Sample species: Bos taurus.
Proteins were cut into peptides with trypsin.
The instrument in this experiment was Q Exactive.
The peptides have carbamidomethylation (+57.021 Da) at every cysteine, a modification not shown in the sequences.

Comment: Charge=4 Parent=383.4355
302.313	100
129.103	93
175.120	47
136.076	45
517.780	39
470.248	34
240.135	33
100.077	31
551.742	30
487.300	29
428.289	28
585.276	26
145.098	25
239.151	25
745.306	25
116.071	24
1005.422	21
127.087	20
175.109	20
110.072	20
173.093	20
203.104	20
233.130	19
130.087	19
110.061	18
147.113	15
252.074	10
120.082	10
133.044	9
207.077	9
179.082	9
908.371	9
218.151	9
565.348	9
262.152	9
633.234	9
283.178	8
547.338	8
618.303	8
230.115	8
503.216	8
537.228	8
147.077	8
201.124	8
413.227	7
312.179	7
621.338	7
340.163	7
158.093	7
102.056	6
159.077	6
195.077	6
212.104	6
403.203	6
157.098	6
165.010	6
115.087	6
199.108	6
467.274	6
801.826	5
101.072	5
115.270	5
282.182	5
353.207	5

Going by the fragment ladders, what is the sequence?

Taking the precursor at m/z 383.4355 with its charge of 4+, we get a neutral mass of 1529.713 Da.

y series from the C-terminal end, starting value H2O + H+ (19.018):
y1 175.120: +156.102 = R
y2 312.179: +137.059 = H
y3 413.227: +101.048 = T
y4 470.248: +57.021 = G
y5 585.276: +115.028 = D
y6 745.306: +160.030 = C(+57.02)
y7 908.371: +163.065 = Y
y8 1005.422: +97.051 = P
Final y -> MH+: 525.30 = a gap that this step does not resolve

Putting the steps together: [525.30 Da]PYCDGTHR. This is not a full sequence.

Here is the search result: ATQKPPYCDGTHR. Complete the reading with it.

525.30: ATQKP, 525.291 by calculation
The whole peptide comes to 1529.705 Da, against 1529.713 measured.

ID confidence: 99%
Annotation:
Imm-Q: 101.072
Imm-H: 110.072
Imm-C(cam): 133.044
Imm-Y: 136.076
a2: 145.098
y1-NH3: 158.093
b2: 173.093
y1: 175.120
y2: 312.179
y3: 413.227
y4: 470.248
y8^2: 503.216
y9^2: 551.742
y5: 585.276
int. PPYCD: 633.234
y6: 745.306
y7: 908.371
y8: 1005.422